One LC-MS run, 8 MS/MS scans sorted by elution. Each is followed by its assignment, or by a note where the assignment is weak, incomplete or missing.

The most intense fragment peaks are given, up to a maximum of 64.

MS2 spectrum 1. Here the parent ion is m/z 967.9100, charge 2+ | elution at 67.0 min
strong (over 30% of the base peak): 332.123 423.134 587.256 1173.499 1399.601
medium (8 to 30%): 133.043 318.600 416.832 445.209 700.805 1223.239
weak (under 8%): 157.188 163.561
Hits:
  FDC(cam)LPEPNGNQGAC(cam)EAR | weak, 60%
Assigned peaks:
  133.043 imm. C(cam)
  423.134 b3
  587.256 y11²⁺
  1173.499 y11
  1399.601 y13

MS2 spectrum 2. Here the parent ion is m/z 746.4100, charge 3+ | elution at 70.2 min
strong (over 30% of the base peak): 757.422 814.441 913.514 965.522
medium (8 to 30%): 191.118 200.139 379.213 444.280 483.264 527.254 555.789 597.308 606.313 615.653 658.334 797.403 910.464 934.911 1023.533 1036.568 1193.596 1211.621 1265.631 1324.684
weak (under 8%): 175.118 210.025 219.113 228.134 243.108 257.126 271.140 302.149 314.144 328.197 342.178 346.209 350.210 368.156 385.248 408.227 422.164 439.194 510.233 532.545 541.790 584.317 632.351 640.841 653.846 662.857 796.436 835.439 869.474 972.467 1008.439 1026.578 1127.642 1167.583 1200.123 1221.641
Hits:
  ANKVGHVEGFATIVGPNTVQAK | strong, 90%
Mods: none; Monoisotopic mass: 2236.1964 Da; Protein: Dihydrolipoyl dehydrogenase, mitochondrial (dld-1, O17953); Protein's organism: Caenorhabditis elegans
Assigned peaks:
  191.118 int FA-CO
  200.139 y2-H2O
  219.113 int FA
  328.197 y3-H2O
  346.209 y3
  379.213 y7²⁺
  555.789 b11²⁺
  597.308 b12-H2O²⁺
  606.313 b12²⁺
  653.846 b13-H2O²⁺
  662.857 b13²⁺
  757.422 y7
  796.436 y8-H2O
  797.403 y8-NH3
  814.441 y8
  835.439 b8
  913.514 y9
  1026.578 y10
  1127.642 y11
  1193.596 b12-H2O
  1211.621 b12
  1324.684 b13
Further peaks fit a co-eluting peptide: NINQIDYTSPVTK (2+, m/z 746.89): b2 228.134, b3 342.178, y4 444.280, y9 1023.533, y11 1265.631

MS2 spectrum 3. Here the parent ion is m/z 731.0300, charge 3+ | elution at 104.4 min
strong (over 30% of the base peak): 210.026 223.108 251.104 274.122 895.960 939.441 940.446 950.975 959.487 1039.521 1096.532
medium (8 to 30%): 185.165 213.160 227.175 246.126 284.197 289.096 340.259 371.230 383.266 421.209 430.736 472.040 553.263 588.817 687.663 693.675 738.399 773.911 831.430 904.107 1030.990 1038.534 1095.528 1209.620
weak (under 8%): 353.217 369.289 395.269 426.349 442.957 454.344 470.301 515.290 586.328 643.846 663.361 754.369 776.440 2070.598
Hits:
  LC(cam)QENAWLRDELSSTQIK | strong, 90%
Mods: carbamidomethylation on C2; Monoisotopic mass: 2190.0739 Da; Protein: Kinesin light chain (klc-2, P46822); Protein's organism: Caenorhabditis elegans
Assigned peaks:
  246.126 a2
  274.122 b2
  371.230 y3-NH3
  588.817 y10²⁺
  663.361 y6
  738.399 y12²⁺
  773.911 y13²⁺
  776.440 y7
  950.975 y16-NH3²⁺
  959.487 y16²⁺
  1030.990 y17-NH3²⁺
  1039.521 y17²⁺

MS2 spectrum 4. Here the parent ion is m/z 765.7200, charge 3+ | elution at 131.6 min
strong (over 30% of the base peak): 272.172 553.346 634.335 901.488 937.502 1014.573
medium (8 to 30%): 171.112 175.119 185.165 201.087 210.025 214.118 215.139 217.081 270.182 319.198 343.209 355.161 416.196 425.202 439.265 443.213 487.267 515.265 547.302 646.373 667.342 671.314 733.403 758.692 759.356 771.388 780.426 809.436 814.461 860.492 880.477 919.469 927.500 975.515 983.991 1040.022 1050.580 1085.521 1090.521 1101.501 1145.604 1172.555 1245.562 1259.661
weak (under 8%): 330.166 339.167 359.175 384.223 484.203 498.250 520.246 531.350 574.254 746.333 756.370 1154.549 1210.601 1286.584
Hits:
  TDIEMRPELC(cam)LGAYDLVATK | very strong, 99%
Mods: carbamidomethylation on C10; Monoisotopic mass: 2294.1287 Da; Protein: Protein transport protein Sec24C (sec-24.1, Q19371); Protein's organism: Caenorhabditis elegans
Assigned peaks:
  217.081 b2
  319.198 y3
  330.166 b3
  531.350 y5
  646.373 y6
  671.314 b11-NH3²⁺
  809.436 y7
  880.477 y8
  937.502 y9
  1040.022 y18²⁺
  1050.580 y10
  1085.521 b9
  1210.601 y11
  1245.562 b10
Further peaks fit a co-eluting peptide: AVVNMISFNPIAPR (2+, m/z 764.92): b2 171.112, y1 175.119, b3 270.182, y2 272.172, y3 343.209, b4 384.223, b5 515.265, y5 553.346, y8 901.488, y9 1014.573, y10 1145.604, y11 1259.661

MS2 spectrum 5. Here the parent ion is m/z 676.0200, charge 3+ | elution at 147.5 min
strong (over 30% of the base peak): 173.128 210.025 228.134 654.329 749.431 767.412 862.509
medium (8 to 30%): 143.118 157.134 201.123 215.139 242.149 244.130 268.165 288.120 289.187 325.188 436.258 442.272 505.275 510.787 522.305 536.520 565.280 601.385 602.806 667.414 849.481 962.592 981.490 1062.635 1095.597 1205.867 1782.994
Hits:
  DKVVMDVGSGTGILSMFAAK | strong, 90%
Mods: none; Monoisotopic mass: 2025.0275 Da; Protein: Protein arginine N-methyltransferase 1 (prmt-1, Q9U2X0); Protein's organism: Caenorhabditis elegans
Assigned peaks:
  201.123 y2-NH3
  244.130 b2
  289.187 y3
  325.188 b3-H2O
  436.258 y4
  442.272 b4
  510.787 y10-H2O²⁺
  654.329 y6
  767.412 y7
  1095.597 y11

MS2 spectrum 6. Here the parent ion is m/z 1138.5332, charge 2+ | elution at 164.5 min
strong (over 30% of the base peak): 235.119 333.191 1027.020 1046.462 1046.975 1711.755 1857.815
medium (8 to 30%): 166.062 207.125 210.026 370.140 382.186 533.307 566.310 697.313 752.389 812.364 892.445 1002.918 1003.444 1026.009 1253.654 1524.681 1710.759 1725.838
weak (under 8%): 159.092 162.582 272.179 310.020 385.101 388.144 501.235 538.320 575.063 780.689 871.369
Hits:
  AIPHFWENFDADNWSIWK | strong, 90%
Mods: none; Monoisotopic mass: 2275.0487 Da; Protein: Probable elongation factor 1-gamma (eef-1G, P54412); Protein's organism: Caenorhabditis elegans
Assigned peaks:
  159.092 imm. W
  333.191 y2
  382.186 int PHF
  533.307 y4
  566.310 b5
  697.313 int PHFWE
  752.389 b6
  1046.462 y16²⁺
  1524.681 y12
  1710.759 y13
  1711.755 y13 M+1
  1857.815 y14

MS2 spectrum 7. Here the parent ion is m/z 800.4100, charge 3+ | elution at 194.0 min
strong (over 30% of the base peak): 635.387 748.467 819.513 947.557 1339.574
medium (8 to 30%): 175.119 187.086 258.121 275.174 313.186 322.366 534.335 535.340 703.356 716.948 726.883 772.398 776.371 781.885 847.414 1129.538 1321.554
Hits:
  AWTDC(cam)LDKDSFIQAITVFIR | strong, 90%
Mods: carbamidomethylation on C5; Monoisotopic mass: 2398.1991 Da; Protein: Maestro heat-like repeat-containing protein family member 1 homolog (hpo-27, K8ERU3); Protein's organism: Caenorhabditis elegans
Assigned peaks:
  175.119 y1
  258.121 b2
  313.186 int IQA
  534.335 y4
  635.387 y5
  748.467 y6
  819.513 y7
  947.557 y8
  1321.554 b11-H2O
  1339.574 b11

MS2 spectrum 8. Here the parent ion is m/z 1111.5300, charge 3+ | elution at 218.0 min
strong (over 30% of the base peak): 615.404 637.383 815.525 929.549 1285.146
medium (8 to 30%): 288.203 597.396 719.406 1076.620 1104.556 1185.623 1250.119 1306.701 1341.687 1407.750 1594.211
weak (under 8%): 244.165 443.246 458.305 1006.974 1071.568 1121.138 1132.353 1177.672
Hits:
  TLVEYLASTDEC(cam)DEDAITETFNPIFGILR | strong, 90%
Mods: carbamidomethylation on C12; Monoisotopic mass: 3331.5806 Da; Protein: Ubiquitin conjugation factor E4 ufd-2 (ufd-2, Q09349); Protein's organism: Caenorhabditis elegans
Assigned peaks:
  288.203 y2
  443.246 b4
  458.305 y4
  719.406 b6
  815.525 y7
  929.549 y8
  1076.620 y9
  1177.672 y10
  1306.701 y11
  1407.750 y12

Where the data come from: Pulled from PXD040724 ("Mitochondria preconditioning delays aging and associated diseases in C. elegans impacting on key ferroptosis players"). The sample analysed here came from Caenorhabditis elegans. The study asks whether mild iron depletion, through frataxin silencing or the iron chelator bipyridine, protects C. elegans against hypoxia-, age- and proteotoxicity-induced neuromuscular decline, possibly by counteracting ferroptosis. Proteomics of worm lysates was used to examine the mechanism. The sample: material: whole worms; extract: tryptic digest of worm lysate. Proteins were digested with trypsin. MS used: Q Exactive.